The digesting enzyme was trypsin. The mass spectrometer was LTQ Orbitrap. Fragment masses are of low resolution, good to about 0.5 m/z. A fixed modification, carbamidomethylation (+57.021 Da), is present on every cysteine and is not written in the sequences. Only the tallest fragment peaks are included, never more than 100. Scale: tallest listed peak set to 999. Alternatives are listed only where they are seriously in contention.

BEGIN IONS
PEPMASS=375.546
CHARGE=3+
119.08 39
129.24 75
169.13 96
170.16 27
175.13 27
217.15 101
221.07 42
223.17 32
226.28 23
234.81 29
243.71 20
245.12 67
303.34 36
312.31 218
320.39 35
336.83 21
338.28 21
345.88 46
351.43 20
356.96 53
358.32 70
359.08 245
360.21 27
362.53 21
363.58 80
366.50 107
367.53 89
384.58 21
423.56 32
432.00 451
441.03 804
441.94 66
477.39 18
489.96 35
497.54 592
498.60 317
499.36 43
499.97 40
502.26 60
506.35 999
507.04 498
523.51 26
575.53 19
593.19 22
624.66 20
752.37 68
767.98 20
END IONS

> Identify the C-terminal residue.
It is lysine (K).

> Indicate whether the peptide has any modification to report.
No reportable modification.

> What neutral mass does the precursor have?
1123.616 Da, the result of (m/z minus 1.00728) times 3.

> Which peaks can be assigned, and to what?
| m/z | ion |
|---|---|
| 506.35 | y8++ |
| 441.03 | y7++ |
| 312.31 | y5++ |
| 217.15 | a2 |
| 358.32 | y3 |
| 752.37 | y6 |
| 245.12 | b2 |
| 502.26 | b4 |
| 320.39 | b5++ |
| 489.96 | b8++ |

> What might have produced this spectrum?
IMKEHKNPK
Chance of being right: 99%

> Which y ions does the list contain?
y3, y5, y6, y7 and y8.

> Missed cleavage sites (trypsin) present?
The number of missed sites is 2: after K3 and K6.

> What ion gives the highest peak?
mz=506.35; ion=y8++; description=the last 8 residues (MKEHKNPK), charge 2+